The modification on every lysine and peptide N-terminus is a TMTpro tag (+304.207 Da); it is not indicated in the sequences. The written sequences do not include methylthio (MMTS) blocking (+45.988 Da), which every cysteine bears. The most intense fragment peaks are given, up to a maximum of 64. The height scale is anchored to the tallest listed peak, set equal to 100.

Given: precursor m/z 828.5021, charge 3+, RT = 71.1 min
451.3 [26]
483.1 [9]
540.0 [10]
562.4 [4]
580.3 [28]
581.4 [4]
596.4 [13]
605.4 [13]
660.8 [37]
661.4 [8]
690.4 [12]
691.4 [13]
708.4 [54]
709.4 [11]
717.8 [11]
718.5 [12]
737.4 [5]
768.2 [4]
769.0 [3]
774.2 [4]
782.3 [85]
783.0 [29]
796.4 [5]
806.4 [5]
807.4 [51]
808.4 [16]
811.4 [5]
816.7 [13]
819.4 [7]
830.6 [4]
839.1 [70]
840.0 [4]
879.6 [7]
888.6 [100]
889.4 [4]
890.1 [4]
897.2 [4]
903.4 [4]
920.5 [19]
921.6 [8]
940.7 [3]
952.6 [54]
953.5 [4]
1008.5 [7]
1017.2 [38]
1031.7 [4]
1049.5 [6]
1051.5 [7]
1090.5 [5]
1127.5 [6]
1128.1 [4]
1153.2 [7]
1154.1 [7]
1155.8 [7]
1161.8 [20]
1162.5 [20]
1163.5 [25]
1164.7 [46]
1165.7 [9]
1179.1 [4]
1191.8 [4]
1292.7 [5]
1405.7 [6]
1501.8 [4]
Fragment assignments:
- y1 +K, 451.3
- y2 +E, 580.3
- y3 +Q, 708.4
- y4 +V, 807.4
- y5 +I, 920.5
- y6 +E, 1049.5
- y7 +N, 1163.5
- y8 +E, 1292.7
- y9 +L, 1405.7
- b1 +K, 737.4
- b3^2 +VE, 483.1
- b4^2 +I, 540.0
- b5 +L, 1191.8
- b5^2, 596.4
- b6^2 +E, 660.8
- b7^2 +N, 717.8
- b8^2 +E, 782.3
- b9^2 +I, 839.1
- b10^2 +V, 888.6
- b11^2 +Q, 952.6
- b12^2 +E, 1017.2
- y3-H2O, 690.4
- y3-NH3, 691.4
- y5-NH3, 903.4
- y10-NH3, 1501.8
- b10-H2O^2, 879.6
- y2 iso1, 581.4
- y3 iso1, 709.4
- y4 iso1, 808.4
- y5 iso1, 921.6
Best match: KVEILENEIVQEK - 0.99
Precursor error: +0.7 ppm; Share of listed intensity explained: 72%; Cleavages seen: 11 of 12; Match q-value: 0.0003; Source protein: Girdin (CCDC88A, Q3V6T2); Observed mass: 2482.484 Da

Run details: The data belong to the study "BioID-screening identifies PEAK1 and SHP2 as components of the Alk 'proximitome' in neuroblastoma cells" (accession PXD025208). The origin of the sample is Homo sapiens. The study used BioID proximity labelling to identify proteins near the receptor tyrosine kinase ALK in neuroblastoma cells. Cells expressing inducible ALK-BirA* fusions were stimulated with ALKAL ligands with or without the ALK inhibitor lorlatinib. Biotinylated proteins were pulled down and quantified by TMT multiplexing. Conditions of this sample: strain: neuroblastoma cell line expressing inducible ALK-BirA*; material: cells; extract: streptavidin pull-down of biotinylated proteins. Proteolysis: trypsin. Instrument = Orbitrap Fusion Lumos; fragmentation = CID. Fragments were measured at unit resolution, so match them within 0.5 m/z.